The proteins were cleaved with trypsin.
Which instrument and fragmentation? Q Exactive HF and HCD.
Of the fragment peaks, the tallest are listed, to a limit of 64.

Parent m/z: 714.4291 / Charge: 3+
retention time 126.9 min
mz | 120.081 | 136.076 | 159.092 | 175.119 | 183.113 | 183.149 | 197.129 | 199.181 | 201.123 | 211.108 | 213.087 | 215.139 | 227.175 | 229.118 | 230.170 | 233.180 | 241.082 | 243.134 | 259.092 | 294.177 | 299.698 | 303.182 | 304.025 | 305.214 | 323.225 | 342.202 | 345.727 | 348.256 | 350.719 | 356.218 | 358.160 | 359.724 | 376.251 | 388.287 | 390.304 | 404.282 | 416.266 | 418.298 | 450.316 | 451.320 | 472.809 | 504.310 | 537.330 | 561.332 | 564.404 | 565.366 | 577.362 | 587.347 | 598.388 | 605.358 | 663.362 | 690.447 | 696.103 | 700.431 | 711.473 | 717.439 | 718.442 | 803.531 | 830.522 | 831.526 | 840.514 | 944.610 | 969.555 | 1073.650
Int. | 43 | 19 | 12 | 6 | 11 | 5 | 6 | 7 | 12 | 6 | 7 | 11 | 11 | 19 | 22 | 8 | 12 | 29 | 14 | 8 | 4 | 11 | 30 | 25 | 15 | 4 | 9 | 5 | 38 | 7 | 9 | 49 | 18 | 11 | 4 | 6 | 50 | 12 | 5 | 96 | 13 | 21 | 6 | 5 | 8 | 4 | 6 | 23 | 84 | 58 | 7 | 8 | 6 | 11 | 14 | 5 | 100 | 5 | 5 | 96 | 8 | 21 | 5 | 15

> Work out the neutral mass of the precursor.
Applying (m/z − 1.00728) × 3 yields 2140.265 Da.

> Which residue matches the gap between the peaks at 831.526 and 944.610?
The peaks are 113.084 apart, matching leucine or isoleucine (L/I) with residue mass 113.084.

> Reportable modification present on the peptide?
Yes. Modification list: a TMTpro tag on the N-terminus and a TMTpro tag on K13.

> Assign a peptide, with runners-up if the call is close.
* (+304.21)-AQTLLLEVEEIFK(+304.21): secure, 99%

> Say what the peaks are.
y1+ (451.32), y2+ (598.39), y2++ (299.70), y3+ (711.47), y4+ (840.51), y5+ (969.56), b1+ (376.25), b2+ (504.31), b3+ (605.36), b4+ (718.44), b5+ (831.53), b6+ (944.61), b7+ (1073.65), b3-H2O+ (587.35), b4-H2O+ (700.43), a1+ (348.26), a3+ (577.36), a4+ (690.45), a5+ (803.53), internal-TL-H2O (197.13), internal-LL-CO (199.18), internal-EV-CO (201.12), internal-EV-H2O (211.11), internal-TL (215.14), internal-LL (227.18), internal-EV (229.12), internal-EE-H2O (241.08), internal-LE (243.13), internal-EE (259.09), internal-LEV (342.20), internal-LLE (356.22), internal-EVE (358.16), F immonium (120.08), tag ion (305.21)

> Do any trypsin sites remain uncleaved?
No missed cleavages.

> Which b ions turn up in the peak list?
b1, b2, b3, b4, b5, b6 and b7.

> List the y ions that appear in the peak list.
y1, y2, y3, y4 and y5.